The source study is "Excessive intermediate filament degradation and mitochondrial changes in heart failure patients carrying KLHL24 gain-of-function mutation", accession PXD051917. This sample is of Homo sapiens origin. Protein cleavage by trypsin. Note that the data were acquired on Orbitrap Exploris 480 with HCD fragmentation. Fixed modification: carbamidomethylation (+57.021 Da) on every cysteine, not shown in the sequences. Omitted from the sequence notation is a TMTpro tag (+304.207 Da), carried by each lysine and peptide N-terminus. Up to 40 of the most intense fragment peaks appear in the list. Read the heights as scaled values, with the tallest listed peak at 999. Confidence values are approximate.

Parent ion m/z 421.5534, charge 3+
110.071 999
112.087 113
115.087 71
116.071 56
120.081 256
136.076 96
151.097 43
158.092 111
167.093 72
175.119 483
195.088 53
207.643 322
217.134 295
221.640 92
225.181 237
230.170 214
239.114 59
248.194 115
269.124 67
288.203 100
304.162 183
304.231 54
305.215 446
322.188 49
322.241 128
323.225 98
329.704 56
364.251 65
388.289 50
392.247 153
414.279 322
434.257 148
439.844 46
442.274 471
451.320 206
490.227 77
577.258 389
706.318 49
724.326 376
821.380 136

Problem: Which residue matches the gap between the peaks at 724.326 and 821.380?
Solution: It works out to 97.054, which fits proline (P) (residue mass 97.053).

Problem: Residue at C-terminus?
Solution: It is arginine (R).

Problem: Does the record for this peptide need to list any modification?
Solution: No modifications to list.

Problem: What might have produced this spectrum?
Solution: HPFSGEER
ID confidence: firm, 99%

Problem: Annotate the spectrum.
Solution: immonium H = 110.071 | y1 = 175.119 | b1 = 442.274 | intact tag = 305.215 | y5 = 577.258 | y6 = 724.326 | a1 = 414.279 | immonium F = 120.081 | y2 = 304.162 | y7 = 821.380 | immonium R-17 = 112.087 | y1-17 = 158.092 | b1^2+ = 221.640 | y4 = 490.227 | y6-18 = 706.318

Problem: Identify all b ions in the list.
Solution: b1.

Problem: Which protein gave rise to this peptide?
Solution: A-kinase anchor protein 13 (AKAP13, Q12802), residues 1632 to 1639.

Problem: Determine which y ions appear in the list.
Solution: y1, y2, y4, y5, y6 and y7.